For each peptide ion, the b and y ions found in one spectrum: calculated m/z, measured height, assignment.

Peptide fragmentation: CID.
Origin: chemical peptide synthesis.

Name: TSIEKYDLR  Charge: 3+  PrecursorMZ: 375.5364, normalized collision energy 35
175.119, 2 (y1); 189.087, 13 (b2); 283.650, 5 (y4²⁺); 288.203, 12 (y2)
347.698, 4 (y5²⁺); 403.230, 9 (y3); 412.219, 12 (y6²⁺); 419.203, 2 (b7²⁺)
468.761, 100 (y7²⁺); 512.277, 19 (y8²⁺); 566.293, 1 (y4)

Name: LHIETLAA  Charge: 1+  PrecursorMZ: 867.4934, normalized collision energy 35
251.150, 1 (b2); 364.234, 4 (b3); 493.277, 6 (b4); 594.325, 11 (b5)
617.350, 3 (y6); 707.409, 85 (b6); 754.409, 1 (y7); 778.446, 100 (b7)

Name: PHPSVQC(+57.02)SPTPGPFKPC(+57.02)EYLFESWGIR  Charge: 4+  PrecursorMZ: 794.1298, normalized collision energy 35
235.119, 4 (b2); 309.672, 1 (y5²⁺); 323.669, 2 (b6²⁺); 345.224, 5 (y3)
374.193, 1 (y6²⁺); 403.684, 3 (b7²⁺); 419.204, 1 (b4); 447.727, 9 (y7²⁺)
495.727, 4 (b9²⁺); 518.272, 3 (b5); 531.304, 6 (y4); 539.933, 2 (b15³⁺)
546.251, 23 (b10²⁺); 572.284, 2 (b16³⁺); 585.801, 4 (y9²⁺); 594.777, 1 (b11²⁺)
618.336, 10 (y5); 623.288, 4 (b12²⁺); 625.627, 1 (b17³⁺); 643.650, 3 (y15³⁺)
646.331, 7 (b6); 650.322, 2 (y10²⁺); 662.657, 2 (y16³⁺); 668.642, 3 (b18³⁺)
695.008, 57 (y17³⁺); 722.996, 11 (b19³⁺); 728.691, 4 (y18³⁺); 730.337, 4 (y11²⁺)
745.348, 4 (b14²⁺); 747.378, 19 (y6); 761.042, 13 (y19³⁺); 778.864, 8 (y12²⁺)
806.361, 4 (b7); 809.396, 3 (b15²⁺); 842.911, 1 (y13²⁺); 843.396, 3 (y21³⁺)
852.728, 8 (b22³⁺); 857.922, 3 (b16²⁺); 881.738, 4 (b23³⁺); 886.082, 2 (y22³⁺)
893.393, 17 (b8); 894.447, 24 (y7); 916.445, 3 (y14²⁺); 919.105, 2 (y23³⁺)
948.116, 6 (y24³⁺); 962.772, 1 (b25³⁺); 964.972, 6 (y15²⁺); 980.467, 13 (y25³⁺)
990.446, 2 (b9); 993.483, 13 (y16²⁺); 1002.459, 3 (b18²⁺); 1007.531, 5 (y8)
1026.153, 2 (y26³⁺); 1042.009, 100 (y17²⁺); 1083.990, 7 (b19²⁺); 1091.494, 13 (b10)
1092.533, 13 (y18²⁺); 1141.059, 16 (y19²⁺); 1184.575, 3 (y20²⁺); 1264.590, 2 (y21²⁺)
1278.588, 1 (b22²⁺)

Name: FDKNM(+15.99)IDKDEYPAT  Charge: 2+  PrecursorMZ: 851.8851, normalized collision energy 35
288.155, 30 (y3); 391.198, 3 (b3); 451.219, 11 (y4); 505.241, 3 (b4)
562.258, 1 (b9²⁺); 580.261, 1 (y5); 626.779, 1 (b10²⁺); 652.276, 7 (b5)
695.288, 1 (y6); 708.311, 21 (b11²⁺); 720.837, 55 (y12²⁺); 756.837, 21 (b12²⁺)
765.360, 10 (b6); 778.351, 13 (y13²⁺); 792.356, 99 (b13²⁺); 823.383, 23 (y7)
880.387, 15 (b7); 938.410, 13 (y8); 1008.482, 7 (b8); 1051.494, 6 (y9)
1123.509, 11 (b9); 1198.530, 3 (y10); 1252.551, 15 (b10); 1312.573, 6 (y11)
1415.615, 100 (b11)

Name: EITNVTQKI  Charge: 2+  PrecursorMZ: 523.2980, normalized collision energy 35
243.134, 12 (b2); 245.155, 3 (y4²⁺); 260.197, 25 (y2); 344.182, 4 (b3)
351.711, 3 (y6²⁺); 388.255, 20 (y3); 402.235, 21 (y7²⁺); 457.751, 100 (b8²⁺)
458.225, 43 (b4); 489.303, 83 (y4); 557.293, 21 (b5); 588.372, 17 (y5)
658.341, 5 (b6); 702.414, 19 (y6); 786.399, 17 (b7); 803.462, 28 (y7)
914.494, 20 (b8); 916.546, 3 (y8)

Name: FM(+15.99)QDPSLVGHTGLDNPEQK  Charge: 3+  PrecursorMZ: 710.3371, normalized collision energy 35
275.171, 2 (y2); 295.111, 14 (b2); 423.170, 5 (b3); 450.725, 2 (y8²⁺)
501.267, 5 (y4); 538.197, 19 (b4); 564.761, 4 (b10²⁺); 569.778, 7 (y10²⁺)
598.289, 19 (y11²⁺); 615.310, 24 (y5); 635.249, 4 (b5); 643.795, 4 (b12²⁺)
647.823, 7 (y12²⁺); 700.337, 3 (b13²⁺); 704.365, 5 (y13²⁺); 730.337, 3 (y6)
747.881, 3 (y14²⁺); 757.851, 6 (b14²⁺); 796.407, 100 (y15²⁺); 814.872, 3 (b15²⁺)
835.365, 6 (b7); 843.421, 3 (y7); 853.921, 43 (y16²⁺); 863.399, 4 (b16²⁺)
900.442, 22 (y8); 917.950, 87 (y17²⁺); 927.920, 8 (b17²⁺); 934.434, 8 (b8)
991.455, 10 (b9); 1001.490, 8 (y9); 1138.549, 7 (y10); 1195.570, 5 (y11)
1294.639, 2 (y12)

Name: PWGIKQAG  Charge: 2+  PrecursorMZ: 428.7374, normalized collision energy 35
147.076, 2 (y2); 275.135, 5 (y3); 284.139, 57 (b2); 341.161, 10 (b3)
355.703, 4 (b6²⁺); 380.211, 5 (y7²⁺); 391.221, 27 (b7²⁺); 403.230, 11 (y4)
454.245, 13 (b4); 516.314, 4 (y5); 573.336, 100 (y6); 582.340, 11 (b5)
710.398, 3 (b6); 759.415, 20 (y7)

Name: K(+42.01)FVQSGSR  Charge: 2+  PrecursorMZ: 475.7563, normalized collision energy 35
175.119, 2 (y1); 262.151, 3 (y2); 317.169, 1 (y6²⁺); 318.181, 38 (b2)
319.172, 17 (y3); 390.704, 2 (y7²⁺); 406.204, 34 (y4); 417.250, 39 (b3)
534.263, 54 (y5); 545.308, 10 (b4); 632.340, 3 (b5); 633.331, 100 (y6)
689.362, 1 (b6); 776.394, 1 (b7); 780.400, 10 (y7)

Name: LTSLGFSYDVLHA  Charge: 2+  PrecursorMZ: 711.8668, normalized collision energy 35
215.139, 1 (b2); 227.114, 6 (y2); 302.171, 3 (b3); 340.198, 7 (y3)
402.698, 11 (y7²⁺); 415.255, 12 (b4); 439.266, 15 (y4); 472.277, 5 (b5)
476.232, 2 (y8²⁺); 504.743, 2 (y9²⁺); 554.293, 19 (y5); 561.285, 9 (y10²⁺)
604.801, 38 (y11²⁺); 619.345, 18 (b6); 655.325, 41 (y12²⁺); 667.343, 46 (b12²⁺)
717.357, 4 (y6); 804.389, 67 (y7); 869.440, 3 (b8); 951.457, 51 (y8)
984.467, 14 (b9); 1008.479, 100 (y9); 1083.536, 3 (b10); 1121.563, 15 (y10)
1196.620, 6 (b11); 1208.595, 30 (y11); 1309.642, 2 (y12)

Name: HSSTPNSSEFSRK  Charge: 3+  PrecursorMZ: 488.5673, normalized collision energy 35
147.113, 1 (y1); 207.093, 1 (b4²⁺); 225.098, 14 (b2); 255.619, 2 (b5²⁺)
269.161, 15 (y4²⁺); 303.214, 5 (y2); 312.130, 4 (b3); 333.682, 6 (y5²⁺)
356.156, 7 (b7²⁺); 377.198, 26 (y6²⁺); 390.246, 25 (y3); 413.178, 17 (b4)
420.714, 25 (y7²⁺); 526.262, 20 (y9²⁺); 537.314, 57 (y4); 576.786, 9 (y10²⁺)
620.302, 30 (y11²⁺); 624.274, 17 (b6); 659.295, 25 (b12²⁺); 663.818, 100 (y12²⁺)
666.357, 38 (y5); 711.306, 7 (b7); 753.389, 19 (y6); 798.338, 2 (b8)
840.421, 11 (y7); 927.380, 5 (b9); 954.464, 1 (y8); 1051.517, 2 (y9)

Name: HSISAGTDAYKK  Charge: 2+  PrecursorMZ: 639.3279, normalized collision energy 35
225.098, 39 (b2); 275.208, 10 (y2); 338.182, 13 (b3); 363.195, 2 (y6²⁺)
385.177, 2 (b8²⁺); 420.696, 17 (b9²⁺); 425.214, 5 (b4); 438.271, 7 (y3)
470.740, 3 (y9²⁺); 496.251, 14 (b5); 509.308, 53 (y4); 527.282, 2 (y10²⁺)
553.273, 5 (b6); 566.275, 13 (b11²⁺); 570.798, 53 (y11²⁺); 624.335, 28 (y5)
654.321, 3 (b7); 725.383, 7 (y6); 769.348, 50 (b8); 782.404, 35 (y7)
840.385, 19 (b9); 853.441, 20 (y8); 940.473, 84 (y9); 1003.448, 57 (b10)
1053.557, 100 (y10); 1131.543, 33 (b11); 1140.589, 51 (y11)

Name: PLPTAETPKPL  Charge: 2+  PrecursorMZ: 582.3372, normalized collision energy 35
211.144, 15 (b2); 229.155, 8 (y2); 409.245, 1 (b4); 454.302, 6 (y4)
468.263, 7 (b9²⁺); 477.269, 100 (y9²⁺); 480.282, 3 (b5); 516.790, 3 (b10²⁺)
533.811, 4 (y10²⁺); 555.350, 10 (y5); 609.324, 7 (b6); 684.393, 4 (y6)
710.372, 4 (b7); 755.430, 5 (y7); 856.477, 2 (y8); 935.520, 10 (b9)
953.530, 75 (y9)

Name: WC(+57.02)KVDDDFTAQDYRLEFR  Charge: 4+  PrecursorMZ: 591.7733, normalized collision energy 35
322.187, 9 (y2); 347.117, 3 (b2); 399.872, 2 (y9³⁺); 402.671, 2 (b6²⁺)
433.554, 6 (y10³⁺); 442.243, 100 (y6²⁺); 451.230, 5 (y3); 460.184, 6 (b7²⁺)
475.212, 1 (b3); 482.577, 6 (y11³⁺); 499.756, 5 (y7²⁺); 533.719, 9 (b8²⁺)
563.786, 14 (y8²⁺); 564.314, 14 (y4); 574.281, 3 (b4); 599.304, 19 (y9²⁺)
619.761, 1 (b10²⁺); 630.627, 2 (y15³⁺); 649.828, 76 (y10²⁺); 673.325, 12 (y16³⁺)
681.635, 2 (b16³⁺); 683.790, 1 (b11²⁺); 689.308, 2 (b5); 723.362, 25 (y11²⁺)
726.669, 31 (y17³⁺); 741.304, 22 (b12²⁺); 780.876, 8 (y12²⁺); 804.334, 2 (b6)
838.389, 6 (y13²⁺); 895.903, 2 (y14²⁺); 900.886, 2 (b14²⁺); 919.361, 4 (b7)
945.437, 7 (y15²⁺); 1066.430, 2 (b8)